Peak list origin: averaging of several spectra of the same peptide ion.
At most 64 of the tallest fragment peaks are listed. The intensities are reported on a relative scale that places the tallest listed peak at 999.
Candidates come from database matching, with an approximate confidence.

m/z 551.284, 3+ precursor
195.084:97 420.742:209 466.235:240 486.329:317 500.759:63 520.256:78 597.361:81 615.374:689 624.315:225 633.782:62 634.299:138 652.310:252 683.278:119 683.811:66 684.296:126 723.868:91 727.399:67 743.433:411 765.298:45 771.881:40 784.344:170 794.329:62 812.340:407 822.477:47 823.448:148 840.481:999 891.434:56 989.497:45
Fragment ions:
- y4, 486.33
- y5, 615.37
- y6, 743.43
- y7, 840.48
- y7 2+, 420.74
- y8 2+, 500.76
- b2, 195.08
- b5, 466.24
- b6, 652.31
- b7, 812.34
- y5-H2O, 597.36
- y7-H2O, 822.48
- y7-NH3, 823.45
- b6-H2O, 634.30
- b7-H2O, 794.33
- a6, 624.32
- a7, 784.34
Candidate: GHLASWC[Carbamidomethyl]PQEVVLR, probability 99%
Calculated mass: 1650.8300 Da
Matched intensity: 85%
Order taken from the database: G1-H2, L3-S5, V11-R14

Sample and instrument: The analysed material came from Zea mays. Fragmentation used: CID.